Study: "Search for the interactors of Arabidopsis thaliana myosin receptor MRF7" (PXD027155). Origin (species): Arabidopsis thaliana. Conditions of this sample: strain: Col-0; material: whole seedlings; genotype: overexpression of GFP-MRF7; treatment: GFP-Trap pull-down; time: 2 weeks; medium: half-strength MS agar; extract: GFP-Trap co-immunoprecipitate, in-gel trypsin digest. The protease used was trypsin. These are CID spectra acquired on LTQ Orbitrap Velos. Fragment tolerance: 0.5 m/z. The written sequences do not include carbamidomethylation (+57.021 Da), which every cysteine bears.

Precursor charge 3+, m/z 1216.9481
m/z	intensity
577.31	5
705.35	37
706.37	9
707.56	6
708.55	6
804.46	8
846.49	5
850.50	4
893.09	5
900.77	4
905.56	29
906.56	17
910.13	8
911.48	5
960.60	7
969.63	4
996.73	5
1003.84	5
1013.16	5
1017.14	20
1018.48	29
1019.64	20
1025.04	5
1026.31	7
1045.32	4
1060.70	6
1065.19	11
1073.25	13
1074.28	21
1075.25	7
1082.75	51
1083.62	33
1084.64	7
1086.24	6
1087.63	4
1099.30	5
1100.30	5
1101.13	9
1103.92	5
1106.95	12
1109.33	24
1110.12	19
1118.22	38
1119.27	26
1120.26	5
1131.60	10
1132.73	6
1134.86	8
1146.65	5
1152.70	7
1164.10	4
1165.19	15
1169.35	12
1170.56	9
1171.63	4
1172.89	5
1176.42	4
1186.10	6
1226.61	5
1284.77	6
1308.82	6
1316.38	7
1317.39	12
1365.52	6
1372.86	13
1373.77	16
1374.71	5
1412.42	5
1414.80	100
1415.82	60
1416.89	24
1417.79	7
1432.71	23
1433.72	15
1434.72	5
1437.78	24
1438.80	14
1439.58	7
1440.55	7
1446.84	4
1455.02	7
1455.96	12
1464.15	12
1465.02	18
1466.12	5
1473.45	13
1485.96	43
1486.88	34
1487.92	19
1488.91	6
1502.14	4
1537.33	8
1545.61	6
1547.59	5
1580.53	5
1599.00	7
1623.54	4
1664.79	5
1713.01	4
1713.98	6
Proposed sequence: HGIVVSCSAGNSGPNPETATNIAPWILTVGASTVDR
Assignment confidence: 99%
Modified residues: only the fixed ones
Elemental formula: C156H250N46O53S
Calculated mass: 3647.8002 Da
Precursor error: +6.1 ppm
Share of listed intensity explained: 51%
Backbone bonds with an ion: 14 of 35
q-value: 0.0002
Identified fragments: 577.31 (y5) | 705.35 (y7) | 804.46 (y8) | 905.56 (y9) | 1018.48 (y10) | 1131.60 (y11) | 1414.80 (y13) | 1485.96 (y14) | 1599.00 (y15) | 1713.01 (y16) | 1106.95 (y21++) | 911.48 (b9) | 1226.61 (b13) | 1437.78 (b15) | 1118.22 (b23++) | 1316.38 (b26++) | 1372.86 (b27++) | 1580.53 (b32++) | 1017.14 (b21-H2O++) | 1109.33 (b23-H2O++) | 1082.75 (b22++ or b11) | 706.37 (y7 iso1) | 906.56 (y9 iso1) | 1019.64 (y10 iso1) | 1132.73 (y11 iso1) | 1415.82 (y13 iso1) | 1438.80 (b15 iso1) | 1486.88 (y14 iso1)